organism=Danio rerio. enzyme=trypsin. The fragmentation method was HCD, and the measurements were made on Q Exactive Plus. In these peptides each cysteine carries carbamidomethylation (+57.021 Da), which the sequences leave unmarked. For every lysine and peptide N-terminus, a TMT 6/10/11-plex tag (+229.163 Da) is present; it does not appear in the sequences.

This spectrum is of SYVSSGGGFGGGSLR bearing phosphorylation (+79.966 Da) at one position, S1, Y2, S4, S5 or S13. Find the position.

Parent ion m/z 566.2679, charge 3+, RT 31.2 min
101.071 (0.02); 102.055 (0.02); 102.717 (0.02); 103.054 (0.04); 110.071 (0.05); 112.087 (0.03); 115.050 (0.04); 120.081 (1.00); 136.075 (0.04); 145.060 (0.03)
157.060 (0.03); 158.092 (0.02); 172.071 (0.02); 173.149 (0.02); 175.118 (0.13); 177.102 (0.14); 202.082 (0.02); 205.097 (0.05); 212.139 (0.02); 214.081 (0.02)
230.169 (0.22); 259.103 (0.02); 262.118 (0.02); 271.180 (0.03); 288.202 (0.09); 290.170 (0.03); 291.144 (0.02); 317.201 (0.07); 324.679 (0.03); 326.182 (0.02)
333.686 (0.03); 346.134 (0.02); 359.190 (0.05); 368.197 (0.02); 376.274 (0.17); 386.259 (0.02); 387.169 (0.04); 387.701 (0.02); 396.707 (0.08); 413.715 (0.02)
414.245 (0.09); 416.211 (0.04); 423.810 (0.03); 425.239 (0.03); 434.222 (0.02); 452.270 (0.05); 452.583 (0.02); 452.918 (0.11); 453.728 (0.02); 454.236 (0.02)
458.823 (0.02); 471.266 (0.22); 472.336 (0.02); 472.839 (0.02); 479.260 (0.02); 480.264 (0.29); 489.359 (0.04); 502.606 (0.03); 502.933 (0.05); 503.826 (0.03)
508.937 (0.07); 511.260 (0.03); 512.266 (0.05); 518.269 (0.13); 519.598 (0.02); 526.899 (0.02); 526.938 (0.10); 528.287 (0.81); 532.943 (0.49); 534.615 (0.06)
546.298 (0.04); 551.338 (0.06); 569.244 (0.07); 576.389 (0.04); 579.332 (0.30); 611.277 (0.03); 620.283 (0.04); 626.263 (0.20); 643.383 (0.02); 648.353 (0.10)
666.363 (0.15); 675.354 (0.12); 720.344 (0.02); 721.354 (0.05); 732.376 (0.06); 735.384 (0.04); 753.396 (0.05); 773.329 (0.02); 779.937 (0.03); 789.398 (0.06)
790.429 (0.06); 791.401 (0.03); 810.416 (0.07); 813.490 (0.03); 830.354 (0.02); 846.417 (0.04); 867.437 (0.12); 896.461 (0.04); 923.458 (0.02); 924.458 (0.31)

The assignment to S13 agrees with y6 at 626.263, b7 at 867.437 and b8 at 924.458, while the assignment to S5 does not. y6 at 626.263, b4 at 666.363 and b8 at 924.458: consistent with S13, not with S4. On the basis of b2 at 480.264, b3 at 579.332 and b8 at 924.458, the site that fits is S13, not Y2. The position is S13, as in SYVSSGGGFGGGS(ph)LR.

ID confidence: 99%
Ion assignments: 112.087 is immonium R-NH3 | 115.050 is int(GG) | 120.081 is immonium F | 136.075 is immonium Y | 145.060 is int(SG) | 158.092 is y1-NH3 | 172.071 is int(GGG) | 175.118 is y1 | 177.102 is int(GF-CO) | 202.082 is int(SGG) | 205.097 is int(GF) | 230.169 is tag ion | 259.103 is int(SGGG) | 262.118 is int(GGF) | 288.202 is y2 | 317.201 is b1 | 387.169 is y7^2+ | 414.245 is y4-H3PO4 | 452.270 is a2 | 471.266 is y5-H3PO4 | 480.264 is b2 | 528.287 is y6-H3PO4 | 551.338 is a3 | 569.244 is y5 | 579.332 is b3 | 626.263 is y6 | 648.353 is b4-H2O | 666.363 is b4 | 675.354 is y7-H3PO4 | 732.376 is y8-H3PO4 | 735.384 is b5-H2O | 753.396 is b5 | 773.329 is y7 | 789.398 is y9-H3PO4 | 810.416 is b6 | 830.354 is y8 | 846.417 is y10-H3PO4 | 867.437 is b7 | 896.461 is a8 | 924.458 is b8